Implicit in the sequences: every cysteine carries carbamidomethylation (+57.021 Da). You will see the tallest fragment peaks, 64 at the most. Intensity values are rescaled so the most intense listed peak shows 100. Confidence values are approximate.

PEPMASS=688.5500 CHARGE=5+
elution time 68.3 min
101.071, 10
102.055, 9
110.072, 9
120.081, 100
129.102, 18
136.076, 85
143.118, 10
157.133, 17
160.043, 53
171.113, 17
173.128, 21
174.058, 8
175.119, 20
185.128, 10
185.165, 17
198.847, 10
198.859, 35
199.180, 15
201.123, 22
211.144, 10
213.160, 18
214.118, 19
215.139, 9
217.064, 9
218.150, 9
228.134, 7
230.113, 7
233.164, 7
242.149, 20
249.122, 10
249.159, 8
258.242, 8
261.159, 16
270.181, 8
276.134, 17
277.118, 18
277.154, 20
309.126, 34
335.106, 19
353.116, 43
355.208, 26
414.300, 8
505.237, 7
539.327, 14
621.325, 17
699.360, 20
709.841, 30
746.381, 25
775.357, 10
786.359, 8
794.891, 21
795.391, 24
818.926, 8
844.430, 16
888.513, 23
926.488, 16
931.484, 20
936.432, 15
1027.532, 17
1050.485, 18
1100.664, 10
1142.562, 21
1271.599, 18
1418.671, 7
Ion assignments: 120.08 = Imm-F; 136.08 = Imm-Y; 709.84 = y12(2+); 355.21 = y3; 746.38 = b8; 795.39 = y14(2+) M+1; 201.12 = y2-NH3; 794.89 = y14(2+); 1142.56 = y10; 242.15 = internal-AIG; 699.36 = y6; 129.10 = y1-H2O; 1271.60 = y11; 276.13 = b2; 1027.53 = y9; 926.49 = y8; 844.43 = y15(2+); 539.33 = y5; 101.07 = Imm-Q; 110.07 = Imm-H; 218.15 = y2; 102.06 = Imm-E; 270.18 = internal-LVG; 505.24 = b5; 1418.67 = y12; 230.11 = internal-SAA
Leading candidate: FQSAAIGALQEASEAYLVGLFEDTNLCAIHAK picked at isotope +1
Conf.: 90%
PTMs: only the fixed ones | Theoretical neutral mass: 3436.6973 Da | Bonds covered: 14 of 31 | From protein: Histone H3.3 (H3-3A, P84243) | Protein positions: 85-116 | Organism: Homo sapiens | Precursor neutral mass: 3437.714 Da (M+1 peak) | Residues the ladder does not order: F1-Q2, S3-A5, I6-A8, L9-L17, G19-L20, N25-L26, A28-I29, A31-K32

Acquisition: The origin of the sample is Homo sapiens. The sample: strain: HEK293; material: cells; extract: total proteome; method: SILAC labelling; fraction: 13. The peptides come from proteins digested with trypsin. Note that fragmentation was by HCD.